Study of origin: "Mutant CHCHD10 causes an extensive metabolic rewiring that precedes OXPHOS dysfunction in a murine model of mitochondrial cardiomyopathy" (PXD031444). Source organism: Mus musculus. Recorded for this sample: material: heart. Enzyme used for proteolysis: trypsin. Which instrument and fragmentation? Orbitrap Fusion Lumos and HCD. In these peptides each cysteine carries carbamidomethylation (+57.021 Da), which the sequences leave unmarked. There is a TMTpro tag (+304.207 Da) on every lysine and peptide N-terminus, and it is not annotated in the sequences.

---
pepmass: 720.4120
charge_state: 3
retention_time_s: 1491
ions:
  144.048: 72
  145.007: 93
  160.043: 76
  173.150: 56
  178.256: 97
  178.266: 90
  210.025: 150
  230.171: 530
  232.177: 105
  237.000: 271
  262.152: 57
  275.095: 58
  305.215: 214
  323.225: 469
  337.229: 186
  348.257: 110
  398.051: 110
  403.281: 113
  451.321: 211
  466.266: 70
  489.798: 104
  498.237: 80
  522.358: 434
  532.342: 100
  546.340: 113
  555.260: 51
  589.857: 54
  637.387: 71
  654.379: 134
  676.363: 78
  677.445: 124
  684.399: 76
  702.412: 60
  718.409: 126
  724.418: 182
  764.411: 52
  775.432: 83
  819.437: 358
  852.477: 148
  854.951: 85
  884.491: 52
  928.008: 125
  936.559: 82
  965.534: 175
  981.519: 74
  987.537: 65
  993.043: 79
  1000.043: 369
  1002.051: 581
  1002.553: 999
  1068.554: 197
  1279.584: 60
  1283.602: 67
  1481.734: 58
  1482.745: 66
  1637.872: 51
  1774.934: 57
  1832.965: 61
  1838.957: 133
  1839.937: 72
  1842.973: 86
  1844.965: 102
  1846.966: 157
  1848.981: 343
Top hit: SD(-h2o)GKISEQSDAK
Est. probability: 80%
Also possible: S(-h2o)DGKISEQSDAK (prob. 10%)
Protein: ATP synthase F(1) complex subunit alpha, mitochondrial (Atp5f1a, Q03265); Residues: 528-539; Observed mass: 2158.214 Da
Annotated peaks for the first candidate: y2 = 522.36, b10(2+) = 819.44, tag ion = 305.22, y1 = 451.32, y7 = 1068.55, y4 = 724.42, y5 = 852.48, b7(2+) = 654.38, b8(2+) = 718.41, b5(2+) = 546.34, b4(2+) = 489.80, b11(2+) = 854.95, y6 = 981.52, y3 = 637.39, b6(2+) = 589.86, y11(2+) = 884.49, b10 = 1637.87